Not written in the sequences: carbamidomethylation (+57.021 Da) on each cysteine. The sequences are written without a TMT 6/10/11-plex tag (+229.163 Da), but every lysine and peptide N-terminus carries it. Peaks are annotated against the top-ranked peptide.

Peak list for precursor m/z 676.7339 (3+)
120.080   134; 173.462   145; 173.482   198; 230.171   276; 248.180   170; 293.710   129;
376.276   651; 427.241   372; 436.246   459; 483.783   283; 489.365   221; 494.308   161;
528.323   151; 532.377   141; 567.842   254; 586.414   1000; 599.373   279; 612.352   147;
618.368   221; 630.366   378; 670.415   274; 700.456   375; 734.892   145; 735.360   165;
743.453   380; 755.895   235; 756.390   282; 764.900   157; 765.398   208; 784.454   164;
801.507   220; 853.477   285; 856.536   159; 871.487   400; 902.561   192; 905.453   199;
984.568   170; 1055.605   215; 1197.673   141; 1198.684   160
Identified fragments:
ion	m/z
whole tag	230.171
y3(2+)	293.710
y1	376.276
y2	489.365
y3	586.414
b4	599.373
b5	670.415
y4	700.456
b6	784.454
y5	801.507
b7-18	853.477
b7	871.487
y6	902.561
b8	984.568
b9	1055.605
Peptide call: NIAAANSLAATTNPLK (99%)
Mods: only the fixed ones
Elemental formula: C83[13C]8H156N22[15N]2O27
Error: +0.9 ppm
Bond coverage: 12 of 15
Neutral mass: 2027.180 Da
Termini: one end was not made by the enzyme

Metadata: Origin (species): Chlamydomonas reinhardtii. Recorded for this sample: material: extracellular vesicles from culture medium. Digested with trypsin. Measured on Orbitrap Fusion (HCD).